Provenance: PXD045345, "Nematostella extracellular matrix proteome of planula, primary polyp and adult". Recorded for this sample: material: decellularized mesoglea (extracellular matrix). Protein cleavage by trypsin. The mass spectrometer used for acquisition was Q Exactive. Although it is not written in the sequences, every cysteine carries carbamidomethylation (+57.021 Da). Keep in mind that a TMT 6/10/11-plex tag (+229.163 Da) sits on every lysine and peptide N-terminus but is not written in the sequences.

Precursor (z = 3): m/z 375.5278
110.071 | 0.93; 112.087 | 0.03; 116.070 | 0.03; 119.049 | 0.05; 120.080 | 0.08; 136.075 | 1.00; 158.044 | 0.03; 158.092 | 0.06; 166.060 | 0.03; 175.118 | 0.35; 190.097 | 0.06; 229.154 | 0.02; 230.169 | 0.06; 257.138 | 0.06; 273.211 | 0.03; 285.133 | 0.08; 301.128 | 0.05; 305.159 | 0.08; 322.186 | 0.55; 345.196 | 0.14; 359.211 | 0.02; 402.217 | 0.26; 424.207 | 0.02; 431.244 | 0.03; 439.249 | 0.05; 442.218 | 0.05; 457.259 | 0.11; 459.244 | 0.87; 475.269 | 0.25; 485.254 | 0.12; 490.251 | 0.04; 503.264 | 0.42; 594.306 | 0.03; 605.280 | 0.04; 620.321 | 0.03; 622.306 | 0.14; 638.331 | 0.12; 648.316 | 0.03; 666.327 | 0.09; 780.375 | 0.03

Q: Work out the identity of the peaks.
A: y_1 at 175.118, y_2 at 322.186, y_3 at 459.244, y_4 at 622.306, y_6 at 780.375, b_1 at 345.196, b_2 at 402.217, b_3 at 503.264, b_4 at 666.327, y_1-17 at 158.092, y_2-17 at 305.159, y_3-17 at 442.218, y_4-17 at 605.280, b_3-18 at 485.254, b_4-18 at 648.316, a_3 at 475.269, a_4 at 638.331, internal-HF-28 at 257.138, internal-HF at 285.133, internal-YH at 301.128, imm H at 110.071, imm R-17 at 112.087, imm F at 120.080, imm Y at 136.075, intact tag at 230.169

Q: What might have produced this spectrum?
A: DGTYHFR
Probability: 0.99